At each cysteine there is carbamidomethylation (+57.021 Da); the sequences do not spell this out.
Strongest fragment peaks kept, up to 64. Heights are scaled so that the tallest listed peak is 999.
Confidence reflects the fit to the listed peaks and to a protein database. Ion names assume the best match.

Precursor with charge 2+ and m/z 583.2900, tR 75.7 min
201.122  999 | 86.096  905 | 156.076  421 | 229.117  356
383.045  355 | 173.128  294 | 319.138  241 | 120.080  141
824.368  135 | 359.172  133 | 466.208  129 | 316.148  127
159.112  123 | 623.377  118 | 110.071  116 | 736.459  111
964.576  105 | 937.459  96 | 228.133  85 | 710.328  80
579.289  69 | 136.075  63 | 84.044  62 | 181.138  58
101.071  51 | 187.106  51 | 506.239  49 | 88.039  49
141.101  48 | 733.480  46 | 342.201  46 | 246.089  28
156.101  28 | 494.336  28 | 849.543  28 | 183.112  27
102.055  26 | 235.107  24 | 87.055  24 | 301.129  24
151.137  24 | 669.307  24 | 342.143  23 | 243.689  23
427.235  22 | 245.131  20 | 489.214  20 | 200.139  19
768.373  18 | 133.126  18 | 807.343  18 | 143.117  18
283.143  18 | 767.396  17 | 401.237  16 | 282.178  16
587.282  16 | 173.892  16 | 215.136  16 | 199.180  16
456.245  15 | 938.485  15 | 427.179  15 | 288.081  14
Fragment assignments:
| m/z | ion |
|---|---|
| 156.076 | y1 +H |
| 319.138 | y2 +Y |
| 466.208 | y3 +F |
| 579.289 | y4 +L |
| 710.328 | y5 +M |
| 824.368 | y6 +N |
| 937.459 | y7 +I |
| 229.117 | b2 +DI |
| 342.201 | b3 +I |
| 456.245 | b4 +N |
| 587.282 | b5 +M |
| 301.129 | y2-H2O |
| 807.343 | y6-NH3 |
| 88.039 | a1 |
| 201.122 | a2 |
| 200.139 | IN-CO internal |
| 228.133 | IN internal |
| 245.131 | ML internal |
| 246.089 | NM internal |
| 359.172 | INM internal |
| 506.239 | NMLF internal |
| 86.096 | L/I immonium |
| 87.055 | N immonium |
| 110.071 | H immonium |
| 120.080 | F immonium |
| 136.075 | Y immonium |
Call: DIINMLFYH
ID confidence: 99%
Competing matches: n/a
PTMs: none
Formula: C55H80N12O14S
Species: Homo sapiens
Measured neutral mass: 1164.565 Da
Order not shown by the fragments: D1-I2

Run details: The specimen is from Homo sapiens. The sample: strain: HCA2-hTert; material: primary fibroblasts; genotype: wild type; treatment: heavy SILAC labeling (13C6 Arg, 13C6 Lys); time: 4 days of labeling; medium: SILAC MEM with 15% dialyzed FBS; setting: confluent quiescent culture; fraction: 6. Fragmentation was carried out by HCD.